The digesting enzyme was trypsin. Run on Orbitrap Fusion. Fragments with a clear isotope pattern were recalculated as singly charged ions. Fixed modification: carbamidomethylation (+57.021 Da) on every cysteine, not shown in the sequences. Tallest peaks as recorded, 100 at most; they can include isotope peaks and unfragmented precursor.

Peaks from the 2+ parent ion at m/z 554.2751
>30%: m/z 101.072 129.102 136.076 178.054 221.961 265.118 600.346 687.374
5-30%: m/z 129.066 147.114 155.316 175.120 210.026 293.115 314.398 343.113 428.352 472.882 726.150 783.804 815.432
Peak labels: 175.120 -> y1 +R | 600.346 -> y6 | 687.374 -> y7 +S | 815.432 -> y8 +Q | 293.115 -> b2 +YE | 265.118 -> a2 | 129.066 -> int(GA) | 101.072 -> imm Q | 136.076 -> imm Y
Assignment: YEQSPVTGAR
Conf.: 90%
Modifications: none | Elemental formula: C47H74N14O17 | Calculated monoisotopic mass: 1106.5356 Da | Intensity explained: 57% | Bond coverage: 4 of 9 | Measured neutral mass: 1106.536 Da | Residues whose order the peaks leave open: Y1-E2, P5-A9